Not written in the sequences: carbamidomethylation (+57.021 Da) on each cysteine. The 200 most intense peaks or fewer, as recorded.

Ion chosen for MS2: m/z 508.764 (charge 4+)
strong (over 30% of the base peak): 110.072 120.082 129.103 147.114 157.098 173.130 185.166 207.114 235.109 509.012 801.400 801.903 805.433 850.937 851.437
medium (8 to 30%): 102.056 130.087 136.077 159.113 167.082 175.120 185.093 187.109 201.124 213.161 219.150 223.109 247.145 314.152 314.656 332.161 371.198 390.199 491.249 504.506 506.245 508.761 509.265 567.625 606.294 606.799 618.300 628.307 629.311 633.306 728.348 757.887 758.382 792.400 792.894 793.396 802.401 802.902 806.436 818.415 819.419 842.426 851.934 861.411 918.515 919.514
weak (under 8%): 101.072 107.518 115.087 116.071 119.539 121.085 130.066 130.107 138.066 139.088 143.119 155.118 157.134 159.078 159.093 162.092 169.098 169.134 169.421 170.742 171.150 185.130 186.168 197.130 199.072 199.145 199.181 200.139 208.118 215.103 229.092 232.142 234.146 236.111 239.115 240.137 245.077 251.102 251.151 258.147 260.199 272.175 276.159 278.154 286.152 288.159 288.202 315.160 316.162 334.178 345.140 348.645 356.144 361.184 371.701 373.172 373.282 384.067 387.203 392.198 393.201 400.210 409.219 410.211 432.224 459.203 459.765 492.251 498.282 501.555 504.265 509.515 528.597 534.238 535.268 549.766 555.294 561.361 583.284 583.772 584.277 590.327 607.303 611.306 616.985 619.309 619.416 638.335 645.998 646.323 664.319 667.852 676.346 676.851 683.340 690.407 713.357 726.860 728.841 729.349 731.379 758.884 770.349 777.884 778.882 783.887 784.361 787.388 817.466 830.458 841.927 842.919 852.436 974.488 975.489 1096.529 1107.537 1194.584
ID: PSFVSYVRPEEIHTNEK (0.99)
Mods: none
Monoisotopic mass: 2031.0062 Da
Residues the ladder does not order: P1-S2, V7-R8, P9-E11
Ion assignments: 801.903 is y13++ isotope | 207.114 is int(SF-CO) | 120.082 is immonium F | 801.400 is y13++ | 850.937 is y14++ | 851.437 is y14++ isotope | 235.109 is int(SF) | 110.072 is immonium H | 509.012 is prec++++ isotope | 157.098 is a2 | 129.103 is y1-H2O | 147.114 is y1 | 219.150 is int(FV-CO) | 185.093 is b2 | 508.761 is prec++++ | 136.077 is immonium Y | 491.249 is y4 | 130.087 is y1-NH3 | 792.894 is y13-NH3++ | 102.056 is immonium E | 851.934 is y14++ 2nd isotope | 802.401 is y13++ 2nd isotope | 792.400 is y13-H2O++ | 757.887 is y12++ | 314.656 is y5++ | 187.109 is int(VS) | 509.265 is prec++++ 2nd isotope | 167.082 is b2-H2O | 758.382 is y12++ isotope | 628.307 is y5 | 390.199 is y3 | 793.396 is y13-NH3++ isotope | 842.426 is y14-NH3++ | 504.506 is prec-NH3++++ | 618.300 is y10-NH3++ | 606.294 is int(PEEIH) | 802.902 is y13++ 3rd isotope | 159.113 is int(VS-CO) | 371.198 is y6++ | 223.109 is int(SY-CO) | 332.161 is b3 | 314.152 is b3-H2O | 247.145 is int(FV) | 567.625 is y14+++ | 646.323 is b11++ | 676.851 is y11++ isotope | 509.515 is prec++++ 3rd isotope | 676.346 is y11++ | 208.118 is int(SF-CO) isotope | 334.178 is int(SFV) | 121.085 is immonium F isotope | 492.251 is y4 isotope | 852.436 is y14++ 3rd isotope | 130.066 is y2-NH3++ | 841.927 is y14-H2O++ | 236.111 is int(SF) isotope | 1096.529 is y9 | 504.265 is prec-H2O++++ | 373.172 is y3-NH3 | 758.884 is y12++ 2nd isotope | 276.159 is y2 | 371.701 is y6++ isotope | 169.098 is int(VS-H2O) | 251.151 is int(IH) | 239.115 is int(HT) | 315.160 is y5++ isotope | 607.303 is int(PEEIH) isotope | 258.147 is y2-H2O | 251.102 is int(SY) | 130.107 is y1-H2O isotope | 356.144 is int(PEE) | 345.140 is int(TNE)

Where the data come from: Material from Homo sapiens was analysed. Conditions of this sample: material: cell line; clinical group: cervical cancer; strain: ME180. Protein cleavage by trypsin. Dissociation method: HCD.